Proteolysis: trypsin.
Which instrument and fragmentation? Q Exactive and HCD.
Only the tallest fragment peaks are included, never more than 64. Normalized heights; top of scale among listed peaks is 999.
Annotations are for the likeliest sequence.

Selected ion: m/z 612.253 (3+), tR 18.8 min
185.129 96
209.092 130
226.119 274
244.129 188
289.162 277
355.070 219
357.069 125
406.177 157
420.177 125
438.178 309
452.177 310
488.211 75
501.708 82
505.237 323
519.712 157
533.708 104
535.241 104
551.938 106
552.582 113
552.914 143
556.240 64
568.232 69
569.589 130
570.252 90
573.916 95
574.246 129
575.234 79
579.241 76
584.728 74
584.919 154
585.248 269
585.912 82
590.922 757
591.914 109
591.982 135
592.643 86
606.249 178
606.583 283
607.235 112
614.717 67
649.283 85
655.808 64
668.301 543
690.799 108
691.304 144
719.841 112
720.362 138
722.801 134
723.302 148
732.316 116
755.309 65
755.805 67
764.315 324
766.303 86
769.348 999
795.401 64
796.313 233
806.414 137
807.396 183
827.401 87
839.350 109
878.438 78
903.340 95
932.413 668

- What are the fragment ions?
  289.162 is y2, 505.237 is y4, 668.301 is y5, 769.348 is y6, 932.413 is y7, 535.241 is y8 2+, 649.283 is y11 2+, 722.801 is y12 2+, 796.313 is y13 2+, 573.916 is y14 3+, 244.129 is b2, 903.340 is b8, 452.177 is b8 2+, 533.708 is b9 2+, 488.211 is y4-NH3, 690.799 is y12-CH4SO 2+, 764.315 is y13-CH4SO 2+, 226.119 is b2-H2O, 839.350 is b8-CH4SO, 590.922 is parent-CH4SO 3+, 606.249 is parent-H2O 3+, 606.583 is parent-NH3 3+, 574.246 is y14 3+ M+1, 691.304 is y12-CH4SO 2+ M+1, 723.302 is y12 2+ M+1

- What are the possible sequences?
  DKM[Oxidation]M[Oxidation]NGGHYTYSENR [99%]